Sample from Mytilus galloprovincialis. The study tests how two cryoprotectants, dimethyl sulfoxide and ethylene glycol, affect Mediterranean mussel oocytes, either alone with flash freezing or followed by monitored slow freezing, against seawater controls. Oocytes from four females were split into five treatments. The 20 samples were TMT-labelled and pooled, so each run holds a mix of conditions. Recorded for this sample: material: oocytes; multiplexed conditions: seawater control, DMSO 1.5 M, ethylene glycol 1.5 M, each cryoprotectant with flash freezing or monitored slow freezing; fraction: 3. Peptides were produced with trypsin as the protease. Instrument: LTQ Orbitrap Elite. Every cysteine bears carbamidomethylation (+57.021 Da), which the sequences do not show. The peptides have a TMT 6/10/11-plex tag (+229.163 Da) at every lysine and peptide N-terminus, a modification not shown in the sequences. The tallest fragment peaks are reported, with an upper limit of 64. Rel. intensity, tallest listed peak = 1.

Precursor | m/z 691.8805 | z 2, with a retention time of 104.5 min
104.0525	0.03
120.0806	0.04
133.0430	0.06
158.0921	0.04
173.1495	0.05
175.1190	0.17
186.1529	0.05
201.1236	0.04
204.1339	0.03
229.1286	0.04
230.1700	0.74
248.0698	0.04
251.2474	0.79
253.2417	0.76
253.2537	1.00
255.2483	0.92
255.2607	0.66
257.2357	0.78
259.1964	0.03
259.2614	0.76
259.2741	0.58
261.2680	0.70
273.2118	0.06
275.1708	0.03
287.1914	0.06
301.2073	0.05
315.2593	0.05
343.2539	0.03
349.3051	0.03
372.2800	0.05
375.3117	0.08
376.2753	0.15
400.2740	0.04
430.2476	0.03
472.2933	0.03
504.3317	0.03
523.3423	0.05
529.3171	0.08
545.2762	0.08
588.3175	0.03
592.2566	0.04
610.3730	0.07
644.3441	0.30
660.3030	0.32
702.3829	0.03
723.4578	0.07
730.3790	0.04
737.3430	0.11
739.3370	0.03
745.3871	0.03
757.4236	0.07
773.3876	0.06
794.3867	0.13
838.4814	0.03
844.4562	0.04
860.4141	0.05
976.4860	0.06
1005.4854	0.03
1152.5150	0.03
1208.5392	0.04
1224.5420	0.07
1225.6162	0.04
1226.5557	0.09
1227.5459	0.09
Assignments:
y1 +K 376.2753
y2 +F 523.3423
y3 +S 610.3730
y4 +L 723.4578
y5 +D 838.4814
b1 +A 301.2073
b2 +E 430.2476
b3 +D 545.2762
b4 +D 660.3030
b5 +L 773.3876
b6 +S 860.4141
a1 273.2118
a5 745.3871
F immonium 120.0806
cleaved tag 230.1700
Sequence: AEDDLSFK
Conf.: fairly confident
Alternative assignments: none
Theoretical neutral mass: 1381.7495 Da
Precursor error: -2.2 ppm
Intensity explained: 16%
Bond coverage: 7 of 7
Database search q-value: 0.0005
Protein match: Uncharacterized protein (MGAL_10B078685, A0A8B6CQW2)
Position in protein: 71-78
Further peaks fit a co-eluting peptide: GIEDISCMAR (2+), giving y1 175.1190, b2 400.2740, b3 529.3171, b4 644.3441, y6 737.3430, b5 757.4236, b6 844.4562